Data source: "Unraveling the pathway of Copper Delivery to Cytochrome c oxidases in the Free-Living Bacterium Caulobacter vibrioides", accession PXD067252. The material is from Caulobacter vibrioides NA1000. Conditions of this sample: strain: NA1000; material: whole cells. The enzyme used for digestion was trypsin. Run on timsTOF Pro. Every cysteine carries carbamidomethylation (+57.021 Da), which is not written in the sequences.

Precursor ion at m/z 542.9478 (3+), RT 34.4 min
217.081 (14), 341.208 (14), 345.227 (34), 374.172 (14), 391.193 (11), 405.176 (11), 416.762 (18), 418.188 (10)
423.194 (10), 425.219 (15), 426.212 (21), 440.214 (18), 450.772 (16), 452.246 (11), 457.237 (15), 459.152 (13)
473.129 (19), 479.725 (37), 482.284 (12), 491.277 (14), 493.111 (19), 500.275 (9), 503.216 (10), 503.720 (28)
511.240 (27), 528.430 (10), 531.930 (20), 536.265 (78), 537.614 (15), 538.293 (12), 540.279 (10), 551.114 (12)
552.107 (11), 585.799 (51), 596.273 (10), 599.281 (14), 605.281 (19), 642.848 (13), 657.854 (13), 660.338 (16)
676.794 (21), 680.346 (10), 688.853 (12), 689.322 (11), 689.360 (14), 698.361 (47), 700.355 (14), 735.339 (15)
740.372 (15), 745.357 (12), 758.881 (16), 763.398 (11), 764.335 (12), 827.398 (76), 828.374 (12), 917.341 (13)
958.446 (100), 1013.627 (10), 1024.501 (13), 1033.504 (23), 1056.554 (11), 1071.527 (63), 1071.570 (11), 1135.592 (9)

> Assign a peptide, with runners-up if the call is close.
NTQLVLMEESHLGR
Confidence: very strong
Alternatives: none

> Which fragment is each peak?
217.081 is int ES; 345.227 is y3; 440.214 is b4-NH3; 457.237 is b4; 479.725 is y8^2; 482.284 is y4; 503.216 is int LMEE; 536.265 is y9^2; 538.293 is b5-H2O; 585.799 is y10^2; 680.346 is y6-H2O; 698.361 is y6; 827.398 is y7; 958.446 is y8; 1071.527 is y9

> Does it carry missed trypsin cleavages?
Count: 0.

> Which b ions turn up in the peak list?
b4.

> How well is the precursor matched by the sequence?
Calculated m/z: 542.9471; error: +1.2 ppm.

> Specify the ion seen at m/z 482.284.
At m/z 482.284: y4, corresponding to the last 4 residues (HLGR), charge 1+.